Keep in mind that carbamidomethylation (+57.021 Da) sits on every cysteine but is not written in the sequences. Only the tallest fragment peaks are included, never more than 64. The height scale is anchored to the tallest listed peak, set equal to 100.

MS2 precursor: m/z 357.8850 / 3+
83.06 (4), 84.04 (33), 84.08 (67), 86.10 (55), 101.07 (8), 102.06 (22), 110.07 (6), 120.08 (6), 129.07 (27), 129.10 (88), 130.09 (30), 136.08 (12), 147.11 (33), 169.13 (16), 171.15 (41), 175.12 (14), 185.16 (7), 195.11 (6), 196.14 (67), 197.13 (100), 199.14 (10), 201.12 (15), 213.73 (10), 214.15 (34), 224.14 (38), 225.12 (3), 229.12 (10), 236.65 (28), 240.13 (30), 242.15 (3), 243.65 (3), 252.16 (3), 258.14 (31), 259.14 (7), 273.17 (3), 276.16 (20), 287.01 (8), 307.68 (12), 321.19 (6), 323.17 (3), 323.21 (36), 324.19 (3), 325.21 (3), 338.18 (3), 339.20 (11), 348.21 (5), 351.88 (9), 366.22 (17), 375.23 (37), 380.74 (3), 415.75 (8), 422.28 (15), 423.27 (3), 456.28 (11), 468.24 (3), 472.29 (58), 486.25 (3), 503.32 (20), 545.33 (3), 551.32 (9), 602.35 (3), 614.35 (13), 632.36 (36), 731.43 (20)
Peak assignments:
- y1, 147.11
- y2, 276.16
- y3, 375.23
- y4, 503.32
- y4²⁺, 252.16
- y5, 632.36
- y6, 731.43
- y6²⁺, 366.22
- y7²⁺, 415.75
- y8²⁺, 472.29
- b2, 242.15
- y1-H2O, 129.10
- y1-NH3, 130.09
- y2-H2O, 258.14
- y4-NH3²⁺, 243.65
- y5-H2O, 614.35
- y5-H2O²⁺, 307.68
- b2-H2O, 224.14
- b2-NH3, 225.12
- b3-H2O, 323.21
- b3-NH3, 324.19
- b4-H2O, 422.28
- b5-H2O, 551.32
- a1, 101.07
- a2, 214.15
- precursor-H2O³⁺, 351.88
- internal VV-CO, 171.15
- internal VV, 199.14
- internal VE-CO, 201.12
- internal VE, 229.12
- internal VVEK, 456.28
- imm(E-H2O), 84.04
- imm(K-NH3), 84.08
- imm(L/I), 86.10
- imm(E), 102.06
Top hit: QIVVEKVEK (almost certain, 99%)
Modifications: none
Calculated mass: 1070.6336 Da
Precursor error: -0.4 ppm
Intensity explained: 68%
Bond coverage: 8 of 8
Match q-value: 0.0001
Neutral mass: 1070.633 Da
Order not shown by the fragments: none

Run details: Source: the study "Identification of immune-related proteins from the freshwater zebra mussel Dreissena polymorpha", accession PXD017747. The sample was taken from Dreissena polymorpha. The peptides result from digestion with trypsin. Acquisition was done on Q Exactive HF.